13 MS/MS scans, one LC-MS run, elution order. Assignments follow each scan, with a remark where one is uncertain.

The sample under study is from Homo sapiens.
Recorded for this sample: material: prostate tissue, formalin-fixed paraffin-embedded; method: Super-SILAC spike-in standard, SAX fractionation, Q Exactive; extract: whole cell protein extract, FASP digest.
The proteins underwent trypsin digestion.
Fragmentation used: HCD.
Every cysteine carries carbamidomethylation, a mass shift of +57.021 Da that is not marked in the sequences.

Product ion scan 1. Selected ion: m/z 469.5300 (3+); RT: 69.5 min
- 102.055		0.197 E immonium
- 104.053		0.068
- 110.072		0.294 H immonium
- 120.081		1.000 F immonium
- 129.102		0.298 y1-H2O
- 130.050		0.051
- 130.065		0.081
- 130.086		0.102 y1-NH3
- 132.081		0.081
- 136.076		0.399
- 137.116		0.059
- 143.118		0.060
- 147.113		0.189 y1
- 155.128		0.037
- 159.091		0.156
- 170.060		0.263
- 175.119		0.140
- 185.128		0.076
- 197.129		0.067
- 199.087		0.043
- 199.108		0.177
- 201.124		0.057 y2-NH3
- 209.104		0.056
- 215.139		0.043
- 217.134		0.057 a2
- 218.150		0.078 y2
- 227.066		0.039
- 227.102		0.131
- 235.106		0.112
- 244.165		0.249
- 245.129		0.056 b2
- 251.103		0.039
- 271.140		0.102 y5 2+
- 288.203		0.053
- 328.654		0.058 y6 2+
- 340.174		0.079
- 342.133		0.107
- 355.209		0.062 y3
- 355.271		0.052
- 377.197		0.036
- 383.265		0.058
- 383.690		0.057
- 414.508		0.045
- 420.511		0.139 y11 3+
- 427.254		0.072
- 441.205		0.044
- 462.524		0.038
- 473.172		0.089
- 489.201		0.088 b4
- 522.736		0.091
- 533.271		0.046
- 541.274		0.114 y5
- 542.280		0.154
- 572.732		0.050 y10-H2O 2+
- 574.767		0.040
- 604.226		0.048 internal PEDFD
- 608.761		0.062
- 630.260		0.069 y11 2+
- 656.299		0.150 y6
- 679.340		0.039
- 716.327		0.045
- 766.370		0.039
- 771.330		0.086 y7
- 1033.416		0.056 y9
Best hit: FPEDFDDGEHAK [high]
Calculated mass: 1405.5786 Da | Explained intensity: 48% | Protein's organism: Homo sapiens

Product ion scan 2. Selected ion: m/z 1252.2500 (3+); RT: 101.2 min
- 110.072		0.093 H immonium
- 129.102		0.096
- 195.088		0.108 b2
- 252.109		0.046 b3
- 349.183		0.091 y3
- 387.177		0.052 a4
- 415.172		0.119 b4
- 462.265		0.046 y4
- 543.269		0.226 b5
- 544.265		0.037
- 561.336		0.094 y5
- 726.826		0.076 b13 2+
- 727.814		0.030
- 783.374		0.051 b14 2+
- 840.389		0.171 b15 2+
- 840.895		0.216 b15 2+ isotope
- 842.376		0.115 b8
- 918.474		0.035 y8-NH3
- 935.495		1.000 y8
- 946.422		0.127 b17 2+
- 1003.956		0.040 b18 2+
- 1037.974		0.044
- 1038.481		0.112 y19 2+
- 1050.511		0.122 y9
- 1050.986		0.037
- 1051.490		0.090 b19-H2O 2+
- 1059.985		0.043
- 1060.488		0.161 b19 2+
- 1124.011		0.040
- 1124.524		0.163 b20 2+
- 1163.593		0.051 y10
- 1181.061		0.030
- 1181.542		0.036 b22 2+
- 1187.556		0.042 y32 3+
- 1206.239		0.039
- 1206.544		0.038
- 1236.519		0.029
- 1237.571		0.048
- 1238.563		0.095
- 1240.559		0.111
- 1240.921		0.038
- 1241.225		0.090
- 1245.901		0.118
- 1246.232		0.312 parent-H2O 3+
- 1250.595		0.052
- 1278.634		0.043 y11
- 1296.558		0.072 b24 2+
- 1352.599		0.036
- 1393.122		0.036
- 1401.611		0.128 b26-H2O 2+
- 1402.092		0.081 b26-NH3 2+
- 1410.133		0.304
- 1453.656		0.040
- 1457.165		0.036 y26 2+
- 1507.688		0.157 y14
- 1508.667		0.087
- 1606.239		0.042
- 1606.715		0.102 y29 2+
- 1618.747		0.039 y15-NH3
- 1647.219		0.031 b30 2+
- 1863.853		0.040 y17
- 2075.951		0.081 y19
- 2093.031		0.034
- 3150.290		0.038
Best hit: HGGYKPSDEHKTDLNPDN(deam)LQGGDDLDPNYVLSSR [medium]; or HGGYKPSDEHKTDLNPDNLQ(deam)GGDDLDPNYVLSSR [very low]; or HGGYKPSDEHKTDLNPDNLQGGDDLDPNYVLSSR as its M+1 isotope [very low]
Protein's organism: Homo sapiens

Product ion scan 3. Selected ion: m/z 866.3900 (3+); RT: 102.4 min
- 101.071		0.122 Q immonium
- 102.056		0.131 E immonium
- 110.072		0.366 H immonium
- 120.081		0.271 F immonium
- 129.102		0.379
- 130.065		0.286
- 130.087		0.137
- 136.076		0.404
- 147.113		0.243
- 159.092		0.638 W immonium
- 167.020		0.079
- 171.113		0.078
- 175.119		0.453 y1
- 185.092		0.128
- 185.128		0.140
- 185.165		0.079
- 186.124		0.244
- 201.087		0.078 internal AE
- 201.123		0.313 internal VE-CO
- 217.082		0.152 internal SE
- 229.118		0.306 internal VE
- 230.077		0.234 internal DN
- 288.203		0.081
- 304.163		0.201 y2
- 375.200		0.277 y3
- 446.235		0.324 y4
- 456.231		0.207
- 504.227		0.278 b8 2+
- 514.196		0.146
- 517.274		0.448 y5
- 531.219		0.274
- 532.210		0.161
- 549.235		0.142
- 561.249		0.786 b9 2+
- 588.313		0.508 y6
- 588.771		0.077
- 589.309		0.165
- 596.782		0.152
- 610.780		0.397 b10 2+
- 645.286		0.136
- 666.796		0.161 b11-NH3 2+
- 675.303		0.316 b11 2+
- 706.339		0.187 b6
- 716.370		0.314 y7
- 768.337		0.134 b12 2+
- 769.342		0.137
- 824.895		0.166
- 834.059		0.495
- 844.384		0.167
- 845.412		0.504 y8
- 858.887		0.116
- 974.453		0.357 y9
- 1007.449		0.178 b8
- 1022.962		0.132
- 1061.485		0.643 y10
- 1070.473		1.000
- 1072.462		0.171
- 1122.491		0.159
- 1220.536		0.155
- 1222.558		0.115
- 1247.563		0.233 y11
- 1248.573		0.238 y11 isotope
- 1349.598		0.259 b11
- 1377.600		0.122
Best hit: VFHHNAWDNVEWSEEQAAAAER as its M+1 isotope [fairly high]
Calculated mass: 2595.1527 Da | Explained intensity: 60%

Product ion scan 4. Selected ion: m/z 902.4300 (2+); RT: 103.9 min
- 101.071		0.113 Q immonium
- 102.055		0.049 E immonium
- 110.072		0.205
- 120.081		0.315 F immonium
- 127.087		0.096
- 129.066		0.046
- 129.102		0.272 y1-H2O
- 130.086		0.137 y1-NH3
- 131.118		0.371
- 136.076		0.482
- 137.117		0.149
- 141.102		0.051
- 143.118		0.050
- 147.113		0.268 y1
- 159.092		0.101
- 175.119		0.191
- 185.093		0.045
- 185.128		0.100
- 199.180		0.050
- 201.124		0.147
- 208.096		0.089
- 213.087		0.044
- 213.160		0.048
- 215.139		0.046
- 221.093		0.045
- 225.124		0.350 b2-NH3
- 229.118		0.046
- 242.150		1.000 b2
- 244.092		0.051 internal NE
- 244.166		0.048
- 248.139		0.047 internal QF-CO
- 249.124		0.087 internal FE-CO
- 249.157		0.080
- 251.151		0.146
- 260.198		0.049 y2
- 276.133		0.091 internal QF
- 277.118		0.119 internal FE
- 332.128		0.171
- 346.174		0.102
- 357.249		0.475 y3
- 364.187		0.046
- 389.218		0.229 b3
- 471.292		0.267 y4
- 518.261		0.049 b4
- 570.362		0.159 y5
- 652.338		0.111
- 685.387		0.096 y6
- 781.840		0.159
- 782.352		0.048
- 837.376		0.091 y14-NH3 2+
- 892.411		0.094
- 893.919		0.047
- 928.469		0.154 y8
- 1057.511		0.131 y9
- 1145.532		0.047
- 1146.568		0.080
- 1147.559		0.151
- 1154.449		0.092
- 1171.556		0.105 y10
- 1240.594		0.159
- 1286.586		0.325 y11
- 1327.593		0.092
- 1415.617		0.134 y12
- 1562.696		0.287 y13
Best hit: IQFEN(deam)NEDQDVNPLK [fairly high]
Calculated mass: 1802.8323 Da | Explained intensity: 57% | Protein's organism: Homo sapiens

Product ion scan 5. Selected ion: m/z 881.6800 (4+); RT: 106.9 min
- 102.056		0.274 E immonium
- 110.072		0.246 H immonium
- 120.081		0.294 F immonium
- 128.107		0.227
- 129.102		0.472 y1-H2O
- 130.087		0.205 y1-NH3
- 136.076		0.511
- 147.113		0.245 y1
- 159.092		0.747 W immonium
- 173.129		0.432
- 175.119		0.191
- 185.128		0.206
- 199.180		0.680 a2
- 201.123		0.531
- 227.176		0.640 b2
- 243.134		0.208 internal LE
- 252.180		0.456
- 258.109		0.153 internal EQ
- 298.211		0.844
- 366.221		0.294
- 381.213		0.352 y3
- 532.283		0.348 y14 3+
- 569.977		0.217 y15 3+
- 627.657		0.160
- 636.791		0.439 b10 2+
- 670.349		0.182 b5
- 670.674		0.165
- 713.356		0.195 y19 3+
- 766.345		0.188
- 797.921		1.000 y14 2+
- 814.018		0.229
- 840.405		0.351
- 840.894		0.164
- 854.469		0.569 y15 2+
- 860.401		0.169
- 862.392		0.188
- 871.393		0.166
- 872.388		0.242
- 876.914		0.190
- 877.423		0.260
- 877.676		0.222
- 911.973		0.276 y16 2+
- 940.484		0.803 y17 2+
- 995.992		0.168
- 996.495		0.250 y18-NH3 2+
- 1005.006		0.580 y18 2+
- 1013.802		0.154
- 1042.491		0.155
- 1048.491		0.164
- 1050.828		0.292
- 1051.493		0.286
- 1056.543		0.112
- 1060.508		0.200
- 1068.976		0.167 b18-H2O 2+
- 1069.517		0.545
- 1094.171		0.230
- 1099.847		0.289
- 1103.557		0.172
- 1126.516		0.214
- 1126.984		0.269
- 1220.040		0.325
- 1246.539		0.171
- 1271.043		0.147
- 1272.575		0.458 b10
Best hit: LLEQWEKDDDIEEGDLPEHKRPSAPVDFSK as its M+1 isotope [fairly high]
Calculated mass: 3521.6951 Da | Explained intensity: 49% | Protein's organism: Homo sapiens

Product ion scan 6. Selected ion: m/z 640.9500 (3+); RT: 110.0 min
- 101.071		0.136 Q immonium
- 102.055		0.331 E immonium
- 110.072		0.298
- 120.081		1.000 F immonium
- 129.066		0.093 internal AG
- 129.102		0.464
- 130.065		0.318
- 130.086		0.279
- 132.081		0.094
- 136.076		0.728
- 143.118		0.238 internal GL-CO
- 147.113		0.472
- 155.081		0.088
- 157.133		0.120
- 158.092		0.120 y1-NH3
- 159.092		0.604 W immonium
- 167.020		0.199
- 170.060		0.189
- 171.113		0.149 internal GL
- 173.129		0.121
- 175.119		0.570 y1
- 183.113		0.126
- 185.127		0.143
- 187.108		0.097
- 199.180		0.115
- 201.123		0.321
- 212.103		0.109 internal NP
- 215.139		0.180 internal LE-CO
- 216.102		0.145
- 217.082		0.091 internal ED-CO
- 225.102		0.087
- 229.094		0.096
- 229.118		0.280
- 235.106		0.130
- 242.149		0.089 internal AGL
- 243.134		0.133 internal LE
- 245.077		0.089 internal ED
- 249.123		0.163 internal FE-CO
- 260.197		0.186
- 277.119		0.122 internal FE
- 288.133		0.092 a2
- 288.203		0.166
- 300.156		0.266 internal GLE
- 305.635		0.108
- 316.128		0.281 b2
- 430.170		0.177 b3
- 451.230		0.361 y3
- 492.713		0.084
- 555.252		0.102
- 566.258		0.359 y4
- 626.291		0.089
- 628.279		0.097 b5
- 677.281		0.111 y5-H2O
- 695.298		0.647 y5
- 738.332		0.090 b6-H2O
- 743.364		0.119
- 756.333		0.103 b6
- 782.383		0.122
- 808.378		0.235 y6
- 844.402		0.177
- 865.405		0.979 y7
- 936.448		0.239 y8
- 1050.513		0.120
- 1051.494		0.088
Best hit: WENPTQN(deam)NAGLEDFER [low]; or WENPTQNN(deam)AGLEDFER [low]; or WENPTQNNAGLEDFER as its M+1 isotope [very low]; or WENPTQ(deam)NNAGLEDFER [very low]
Protein's organism: Homo sapiens

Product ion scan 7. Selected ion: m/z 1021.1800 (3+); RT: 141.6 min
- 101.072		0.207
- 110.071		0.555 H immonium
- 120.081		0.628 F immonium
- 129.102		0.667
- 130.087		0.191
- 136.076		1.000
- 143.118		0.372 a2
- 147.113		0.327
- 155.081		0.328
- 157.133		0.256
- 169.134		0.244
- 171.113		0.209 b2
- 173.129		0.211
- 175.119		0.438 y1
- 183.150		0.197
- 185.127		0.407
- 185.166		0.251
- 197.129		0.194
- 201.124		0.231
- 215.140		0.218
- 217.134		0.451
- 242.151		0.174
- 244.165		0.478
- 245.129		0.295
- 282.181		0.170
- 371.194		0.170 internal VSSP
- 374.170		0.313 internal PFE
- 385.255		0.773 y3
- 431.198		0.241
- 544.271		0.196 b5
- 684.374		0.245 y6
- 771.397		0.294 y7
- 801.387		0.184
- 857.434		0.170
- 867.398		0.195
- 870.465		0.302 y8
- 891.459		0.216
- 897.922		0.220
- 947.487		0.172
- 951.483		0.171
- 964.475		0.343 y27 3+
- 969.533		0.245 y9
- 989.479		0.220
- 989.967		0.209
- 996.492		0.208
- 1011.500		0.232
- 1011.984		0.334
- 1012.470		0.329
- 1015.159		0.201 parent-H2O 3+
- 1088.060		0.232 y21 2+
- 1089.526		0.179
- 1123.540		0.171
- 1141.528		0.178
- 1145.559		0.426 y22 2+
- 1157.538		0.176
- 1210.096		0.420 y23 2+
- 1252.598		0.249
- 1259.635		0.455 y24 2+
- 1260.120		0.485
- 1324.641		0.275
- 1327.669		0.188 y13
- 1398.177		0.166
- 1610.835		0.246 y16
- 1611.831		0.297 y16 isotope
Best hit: IGPFEVEN(deam)ALNEHPSVAESAVVSSPDPIR [low]; or IGPFEVENALN(deam)EHPSVAESAVVSSPDPIR [low]
Too few site-determining ions to place the modification firmly.
Protein's organism: Homo sapiens

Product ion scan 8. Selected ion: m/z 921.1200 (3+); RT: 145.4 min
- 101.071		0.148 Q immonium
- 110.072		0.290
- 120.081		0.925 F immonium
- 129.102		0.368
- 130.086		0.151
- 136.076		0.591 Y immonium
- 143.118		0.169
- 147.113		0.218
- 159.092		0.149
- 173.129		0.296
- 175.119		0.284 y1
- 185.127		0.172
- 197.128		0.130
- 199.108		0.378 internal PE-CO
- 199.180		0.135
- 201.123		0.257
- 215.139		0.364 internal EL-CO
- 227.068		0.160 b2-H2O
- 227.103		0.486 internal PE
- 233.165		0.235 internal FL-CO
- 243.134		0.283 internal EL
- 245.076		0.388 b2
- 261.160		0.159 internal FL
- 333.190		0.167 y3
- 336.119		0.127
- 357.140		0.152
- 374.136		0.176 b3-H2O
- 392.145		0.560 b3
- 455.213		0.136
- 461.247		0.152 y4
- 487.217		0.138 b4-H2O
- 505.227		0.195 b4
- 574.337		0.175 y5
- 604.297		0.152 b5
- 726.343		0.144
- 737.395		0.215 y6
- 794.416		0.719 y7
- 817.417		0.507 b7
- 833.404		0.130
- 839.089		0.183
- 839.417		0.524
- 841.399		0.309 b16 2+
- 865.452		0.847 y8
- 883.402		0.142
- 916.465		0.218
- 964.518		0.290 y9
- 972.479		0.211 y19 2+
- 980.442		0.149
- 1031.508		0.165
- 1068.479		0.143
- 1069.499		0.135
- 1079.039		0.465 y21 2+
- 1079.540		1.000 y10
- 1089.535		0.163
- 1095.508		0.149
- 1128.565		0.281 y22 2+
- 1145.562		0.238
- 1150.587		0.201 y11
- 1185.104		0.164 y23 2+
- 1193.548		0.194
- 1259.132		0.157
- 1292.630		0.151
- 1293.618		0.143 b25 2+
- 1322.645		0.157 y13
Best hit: EDFLVGRPPELGQGDADVAGYLQSAR as its M+1 isotope [fairly high]
Calculated mass: 2759.3515 Da | Explained intensity: 67% | Protein's organism: Homo sapiens

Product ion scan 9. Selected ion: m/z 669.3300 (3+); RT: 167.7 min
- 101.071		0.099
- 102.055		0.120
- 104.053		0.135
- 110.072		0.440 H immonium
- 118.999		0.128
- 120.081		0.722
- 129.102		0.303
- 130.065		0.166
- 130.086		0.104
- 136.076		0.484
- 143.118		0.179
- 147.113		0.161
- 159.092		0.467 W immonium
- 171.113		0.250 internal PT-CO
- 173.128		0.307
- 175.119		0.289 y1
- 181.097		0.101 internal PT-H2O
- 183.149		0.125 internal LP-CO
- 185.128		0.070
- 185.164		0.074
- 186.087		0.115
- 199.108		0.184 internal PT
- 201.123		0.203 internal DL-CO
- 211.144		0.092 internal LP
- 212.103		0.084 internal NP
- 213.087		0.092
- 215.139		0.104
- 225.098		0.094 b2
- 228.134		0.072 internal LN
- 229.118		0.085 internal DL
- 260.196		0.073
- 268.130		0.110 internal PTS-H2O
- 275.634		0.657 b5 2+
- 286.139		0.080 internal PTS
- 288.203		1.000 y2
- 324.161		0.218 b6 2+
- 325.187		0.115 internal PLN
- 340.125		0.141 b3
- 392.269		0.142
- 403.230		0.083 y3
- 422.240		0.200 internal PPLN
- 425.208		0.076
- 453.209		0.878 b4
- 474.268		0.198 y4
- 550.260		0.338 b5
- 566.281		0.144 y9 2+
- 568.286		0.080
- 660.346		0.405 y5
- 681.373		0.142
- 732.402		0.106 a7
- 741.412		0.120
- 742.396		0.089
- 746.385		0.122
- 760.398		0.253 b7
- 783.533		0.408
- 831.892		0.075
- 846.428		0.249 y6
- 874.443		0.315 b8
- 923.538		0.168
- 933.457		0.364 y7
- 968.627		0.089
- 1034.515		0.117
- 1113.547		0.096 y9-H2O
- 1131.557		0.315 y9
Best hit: HSDLPPLNPTSWWADLR as its M+1 isotope [medium]; or HSDLPPLN(deam)PTSWWADLR [very low]
Either deamidation, or the instrument picked a heavier isotope.
Protein's organism: Homo sapiens

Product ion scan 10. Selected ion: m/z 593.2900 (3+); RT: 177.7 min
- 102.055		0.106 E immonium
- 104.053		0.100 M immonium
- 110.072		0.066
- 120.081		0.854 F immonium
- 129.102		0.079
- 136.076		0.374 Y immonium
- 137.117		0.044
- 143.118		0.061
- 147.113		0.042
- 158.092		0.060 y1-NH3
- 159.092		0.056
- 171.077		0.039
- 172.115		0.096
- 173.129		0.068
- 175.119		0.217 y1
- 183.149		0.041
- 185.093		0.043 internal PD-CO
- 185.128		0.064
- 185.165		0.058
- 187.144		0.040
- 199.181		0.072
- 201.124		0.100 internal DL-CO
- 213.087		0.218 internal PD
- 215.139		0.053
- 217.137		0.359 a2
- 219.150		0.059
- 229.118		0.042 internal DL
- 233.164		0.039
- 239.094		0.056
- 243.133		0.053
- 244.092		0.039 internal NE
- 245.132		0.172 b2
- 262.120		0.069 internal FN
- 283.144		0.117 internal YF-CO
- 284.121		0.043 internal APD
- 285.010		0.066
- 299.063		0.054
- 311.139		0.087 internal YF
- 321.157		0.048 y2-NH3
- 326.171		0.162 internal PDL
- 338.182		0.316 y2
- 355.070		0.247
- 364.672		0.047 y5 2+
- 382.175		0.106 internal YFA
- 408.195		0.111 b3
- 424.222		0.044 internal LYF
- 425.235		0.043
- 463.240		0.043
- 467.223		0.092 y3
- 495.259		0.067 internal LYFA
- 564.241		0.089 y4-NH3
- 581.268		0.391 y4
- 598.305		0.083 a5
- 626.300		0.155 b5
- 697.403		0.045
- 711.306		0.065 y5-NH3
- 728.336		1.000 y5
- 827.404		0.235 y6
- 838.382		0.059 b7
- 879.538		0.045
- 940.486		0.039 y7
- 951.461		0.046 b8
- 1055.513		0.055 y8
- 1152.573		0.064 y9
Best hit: MLYFAPDLVFNEYR [high]
Calculated mass: 1776.8545 Da | Explained intensity: 79% | Protein's organism: Homo sapiens

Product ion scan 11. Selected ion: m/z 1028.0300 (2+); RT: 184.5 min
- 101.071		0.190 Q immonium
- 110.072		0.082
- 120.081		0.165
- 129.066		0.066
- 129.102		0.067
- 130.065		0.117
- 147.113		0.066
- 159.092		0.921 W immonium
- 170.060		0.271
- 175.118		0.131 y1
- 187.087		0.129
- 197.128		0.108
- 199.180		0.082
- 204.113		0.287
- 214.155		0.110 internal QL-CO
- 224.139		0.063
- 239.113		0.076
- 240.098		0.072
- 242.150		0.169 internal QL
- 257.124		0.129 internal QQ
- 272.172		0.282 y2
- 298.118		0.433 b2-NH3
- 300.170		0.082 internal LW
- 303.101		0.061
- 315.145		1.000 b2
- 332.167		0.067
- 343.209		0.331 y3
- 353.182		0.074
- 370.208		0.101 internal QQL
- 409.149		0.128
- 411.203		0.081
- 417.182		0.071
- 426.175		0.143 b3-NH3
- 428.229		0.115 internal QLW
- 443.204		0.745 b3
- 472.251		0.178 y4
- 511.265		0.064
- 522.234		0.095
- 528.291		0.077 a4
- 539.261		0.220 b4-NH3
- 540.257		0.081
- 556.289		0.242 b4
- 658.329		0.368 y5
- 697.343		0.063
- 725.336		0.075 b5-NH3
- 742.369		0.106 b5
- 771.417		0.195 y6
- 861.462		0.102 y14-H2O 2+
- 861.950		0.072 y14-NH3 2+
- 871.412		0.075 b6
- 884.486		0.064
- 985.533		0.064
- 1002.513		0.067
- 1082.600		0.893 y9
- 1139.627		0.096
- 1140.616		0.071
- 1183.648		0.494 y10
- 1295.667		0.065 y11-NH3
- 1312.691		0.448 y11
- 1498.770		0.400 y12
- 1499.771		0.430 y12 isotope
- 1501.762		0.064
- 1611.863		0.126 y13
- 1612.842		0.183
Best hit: WQQLWETPTLLWEAPR as its M+1 isotope [fairly high]
Calculated mass: 2053.0421 Da | Explained intensity: 76% | Protein's organism: Homo sapiens

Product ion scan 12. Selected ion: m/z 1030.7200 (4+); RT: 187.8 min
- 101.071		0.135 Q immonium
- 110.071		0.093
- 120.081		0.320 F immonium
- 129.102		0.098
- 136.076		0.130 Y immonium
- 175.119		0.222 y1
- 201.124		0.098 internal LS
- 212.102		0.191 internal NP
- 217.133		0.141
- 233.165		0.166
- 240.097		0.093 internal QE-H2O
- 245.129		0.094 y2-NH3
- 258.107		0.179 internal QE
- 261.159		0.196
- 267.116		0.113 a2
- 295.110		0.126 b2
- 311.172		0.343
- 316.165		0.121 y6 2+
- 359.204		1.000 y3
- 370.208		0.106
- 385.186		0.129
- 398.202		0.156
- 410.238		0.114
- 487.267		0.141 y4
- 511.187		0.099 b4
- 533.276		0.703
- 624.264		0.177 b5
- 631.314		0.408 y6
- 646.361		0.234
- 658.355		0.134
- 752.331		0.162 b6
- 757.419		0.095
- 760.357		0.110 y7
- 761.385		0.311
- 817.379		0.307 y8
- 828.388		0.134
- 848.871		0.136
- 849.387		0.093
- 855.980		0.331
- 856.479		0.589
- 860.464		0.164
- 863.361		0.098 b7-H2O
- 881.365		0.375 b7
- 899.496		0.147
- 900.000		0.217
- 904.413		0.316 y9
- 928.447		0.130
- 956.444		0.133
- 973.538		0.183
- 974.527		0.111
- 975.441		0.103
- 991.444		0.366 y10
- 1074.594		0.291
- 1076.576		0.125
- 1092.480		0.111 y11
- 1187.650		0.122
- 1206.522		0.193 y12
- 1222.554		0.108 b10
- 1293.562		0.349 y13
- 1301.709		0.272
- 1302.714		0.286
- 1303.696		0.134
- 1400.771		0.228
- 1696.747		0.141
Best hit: MYTDIQEPMLSAAQEQFGGNPFASLVSNTSSGEGSQPSR as its M+1 isotope [low]; or MYTDIQEPMLSAAQEQFGGN(deam)PFASLVSNTSSGEGSQPSR [very low]; or MYTDIQEPMLSAAQ(deam)EQFGGNPFASLVSNTSSGEGSQPSR [very low]; or MYTDIQEPMLSAAQEQ(deam)FGGNPFASLVSNTSSGEGSQPSR [very low]
Protein's organism: Homo sapiens

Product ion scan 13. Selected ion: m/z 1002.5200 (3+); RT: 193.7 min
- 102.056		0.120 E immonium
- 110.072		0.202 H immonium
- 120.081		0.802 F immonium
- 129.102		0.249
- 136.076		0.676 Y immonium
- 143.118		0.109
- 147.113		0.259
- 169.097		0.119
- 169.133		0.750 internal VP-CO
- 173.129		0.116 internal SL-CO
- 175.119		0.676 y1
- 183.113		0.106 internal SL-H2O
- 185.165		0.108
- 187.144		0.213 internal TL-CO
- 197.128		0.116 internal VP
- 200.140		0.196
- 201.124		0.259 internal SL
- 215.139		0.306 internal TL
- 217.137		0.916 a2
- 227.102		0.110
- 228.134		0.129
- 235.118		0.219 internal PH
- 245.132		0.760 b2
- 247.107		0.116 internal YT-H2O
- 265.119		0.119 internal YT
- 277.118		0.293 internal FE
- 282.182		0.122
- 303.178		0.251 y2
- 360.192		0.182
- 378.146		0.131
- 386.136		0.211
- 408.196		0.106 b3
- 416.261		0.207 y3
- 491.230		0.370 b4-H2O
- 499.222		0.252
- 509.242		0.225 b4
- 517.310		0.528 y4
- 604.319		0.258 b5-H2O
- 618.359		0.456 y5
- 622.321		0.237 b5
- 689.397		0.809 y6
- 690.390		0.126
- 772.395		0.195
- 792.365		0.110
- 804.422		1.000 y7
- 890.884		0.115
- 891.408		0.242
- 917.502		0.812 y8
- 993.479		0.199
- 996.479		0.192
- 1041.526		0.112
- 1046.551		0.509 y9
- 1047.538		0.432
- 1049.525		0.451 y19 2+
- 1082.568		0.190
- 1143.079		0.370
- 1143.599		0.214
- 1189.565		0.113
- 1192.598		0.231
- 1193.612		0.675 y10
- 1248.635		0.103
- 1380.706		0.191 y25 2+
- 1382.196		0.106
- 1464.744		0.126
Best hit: IMYTLVSVPHGNDIASLFELDATTLQR as its M+1 isotope [medium]; or IMYTLVSVPHGN(deam)DIASLFELDATTLQR [very low]
Either deamidation, or the instrument picked a heavier isotope.
Protein's organism: Homo sapiens